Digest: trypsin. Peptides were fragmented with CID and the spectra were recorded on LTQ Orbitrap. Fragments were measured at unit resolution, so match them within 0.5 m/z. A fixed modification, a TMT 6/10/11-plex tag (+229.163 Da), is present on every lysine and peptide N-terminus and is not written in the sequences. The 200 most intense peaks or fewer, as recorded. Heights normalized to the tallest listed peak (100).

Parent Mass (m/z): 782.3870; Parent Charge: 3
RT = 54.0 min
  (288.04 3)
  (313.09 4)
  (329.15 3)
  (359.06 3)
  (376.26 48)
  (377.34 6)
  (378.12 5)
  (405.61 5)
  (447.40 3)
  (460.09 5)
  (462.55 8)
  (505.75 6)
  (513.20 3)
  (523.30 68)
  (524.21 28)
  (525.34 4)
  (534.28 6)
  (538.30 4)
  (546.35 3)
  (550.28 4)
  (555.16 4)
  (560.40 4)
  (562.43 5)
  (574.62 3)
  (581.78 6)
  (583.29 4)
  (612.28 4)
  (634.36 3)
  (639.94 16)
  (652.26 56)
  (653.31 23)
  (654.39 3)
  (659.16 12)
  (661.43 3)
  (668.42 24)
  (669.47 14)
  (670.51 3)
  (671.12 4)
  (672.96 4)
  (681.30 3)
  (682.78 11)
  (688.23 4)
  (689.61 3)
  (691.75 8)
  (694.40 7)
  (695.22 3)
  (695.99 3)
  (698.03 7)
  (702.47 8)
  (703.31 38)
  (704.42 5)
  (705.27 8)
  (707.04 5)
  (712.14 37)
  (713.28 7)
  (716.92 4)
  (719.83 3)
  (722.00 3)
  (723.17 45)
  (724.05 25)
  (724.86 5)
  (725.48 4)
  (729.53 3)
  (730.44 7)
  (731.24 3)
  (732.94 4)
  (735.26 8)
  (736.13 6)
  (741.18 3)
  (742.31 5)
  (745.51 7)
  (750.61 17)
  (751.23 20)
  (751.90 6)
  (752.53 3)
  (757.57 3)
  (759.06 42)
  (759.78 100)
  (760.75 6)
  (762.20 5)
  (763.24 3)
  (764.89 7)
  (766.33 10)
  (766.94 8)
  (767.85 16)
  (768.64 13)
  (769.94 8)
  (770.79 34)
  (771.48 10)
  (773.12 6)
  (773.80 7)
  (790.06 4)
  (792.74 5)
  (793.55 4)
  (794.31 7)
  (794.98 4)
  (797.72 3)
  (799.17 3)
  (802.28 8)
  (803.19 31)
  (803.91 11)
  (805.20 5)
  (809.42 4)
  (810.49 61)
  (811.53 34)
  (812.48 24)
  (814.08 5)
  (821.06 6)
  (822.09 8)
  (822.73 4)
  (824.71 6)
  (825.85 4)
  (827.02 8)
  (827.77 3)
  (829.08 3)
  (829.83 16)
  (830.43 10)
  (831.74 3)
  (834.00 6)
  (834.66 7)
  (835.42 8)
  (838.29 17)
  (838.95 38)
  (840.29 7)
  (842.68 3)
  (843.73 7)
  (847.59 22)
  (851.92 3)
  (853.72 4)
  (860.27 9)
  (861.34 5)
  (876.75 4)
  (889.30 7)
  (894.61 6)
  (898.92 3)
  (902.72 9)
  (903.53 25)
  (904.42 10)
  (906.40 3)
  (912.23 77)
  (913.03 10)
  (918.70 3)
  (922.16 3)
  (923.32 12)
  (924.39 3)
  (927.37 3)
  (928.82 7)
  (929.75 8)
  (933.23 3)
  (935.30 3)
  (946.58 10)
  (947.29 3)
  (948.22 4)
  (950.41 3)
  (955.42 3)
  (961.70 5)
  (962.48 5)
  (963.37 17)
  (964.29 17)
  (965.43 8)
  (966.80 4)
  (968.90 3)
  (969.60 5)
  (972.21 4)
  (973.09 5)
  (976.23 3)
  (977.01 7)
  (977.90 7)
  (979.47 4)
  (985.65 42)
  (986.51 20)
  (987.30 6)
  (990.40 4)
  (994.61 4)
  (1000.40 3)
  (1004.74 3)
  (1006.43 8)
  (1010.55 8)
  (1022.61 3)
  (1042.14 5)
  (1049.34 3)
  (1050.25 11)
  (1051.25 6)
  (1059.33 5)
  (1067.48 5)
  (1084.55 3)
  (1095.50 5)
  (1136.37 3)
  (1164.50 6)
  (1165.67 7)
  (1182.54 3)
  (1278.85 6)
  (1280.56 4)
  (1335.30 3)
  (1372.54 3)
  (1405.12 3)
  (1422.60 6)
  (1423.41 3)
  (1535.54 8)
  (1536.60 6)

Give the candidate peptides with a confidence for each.
VMNMEESNNGSLSAEFK
Probability: 99%

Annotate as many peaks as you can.
329.15 b1+, 376.26 y1+, 377.34 y1+ iso1, 462.55 y6++, 523.30 y2+, 524.21 y2+ iso1, 639.94 b9++, 652.26 y3+, 653.31 y3+ iso1, 659.16 b10-H2O++, 668.42 b10++, 682.78 y11-H2O++, 705.27 b4+, 712.14 b11++, 723.17 y4+, 724.05 y4+ iso1, 803.19 b13-H2O++, 810.49 y5+, 811.53 y5+ iso1, 838.29 b14-H2O++, 847.59 b14++, 912.23 b15++, 923.32 y6+, 924.39 y6+ iso1, 963.37 b6+, 985.65 b16++, 1010.55 y7+, 1050.25 b7+, 1051.25 b7+ iso1, 1067.48 y8+, 1164.50 b8+, 1422.60 b11+, 1423.41 b11+ iso1

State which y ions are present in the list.
y1, y2, y3, y4, y5, y6, y7 and y8.

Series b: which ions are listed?
b1, b4, b6, b7, b8, b9, b10, b11, b14, b15 and b16.

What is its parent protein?
Signal transducer and activator of transcription 3 (STAT3, P40763), residues 393 to 409.